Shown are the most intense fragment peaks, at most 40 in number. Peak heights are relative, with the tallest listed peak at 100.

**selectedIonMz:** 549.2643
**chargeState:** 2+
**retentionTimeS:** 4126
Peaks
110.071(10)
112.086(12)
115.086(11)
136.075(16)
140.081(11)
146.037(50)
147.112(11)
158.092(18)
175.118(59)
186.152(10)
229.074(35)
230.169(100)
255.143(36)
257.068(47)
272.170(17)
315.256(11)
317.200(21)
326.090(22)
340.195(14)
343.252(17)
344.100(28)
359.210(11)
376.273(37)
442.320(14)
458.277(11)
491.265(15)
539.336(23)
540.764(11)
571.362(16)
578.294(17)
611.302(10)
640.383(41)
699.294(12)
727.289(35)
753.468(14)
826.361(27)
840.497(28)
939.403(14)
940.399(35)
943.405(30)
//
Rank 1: [+229.1629]-SSSSC[+45.9877]VPR
Assignment confidence: near certain, 99%
Modifications: a TMT 6/10/11-plex tag on the N-terminus and methylthio (MMTS) blocking on C5 | Formula: C40[13C]4H77N12[15N]O15S2 | Mass error: -6.2 ppm | Explained intensity: 39% | Cleavages seen: 6 of 7
Annotation: 175.118 (y1) | 272.170 (y2) | 317.200 (b1) | 491.265 (b3) | 578.294 (b4) | 727.289 (b5) | 826.361 (b6) | 158.092 (y1-NH3) | 255.143 (y2-NH3) | 699.294 (a5) | 112.086 (immonium R-NH3) | 230.169 (tag ion)

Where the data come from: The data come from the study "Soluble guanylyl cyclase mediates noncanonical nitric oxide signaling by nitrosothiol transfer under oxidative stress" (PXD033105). The study's record names Mus musculus and Rattus norvegicus. Digestion protease: trypsin. The experiment used Q Exactive HF as its mass spectrometer.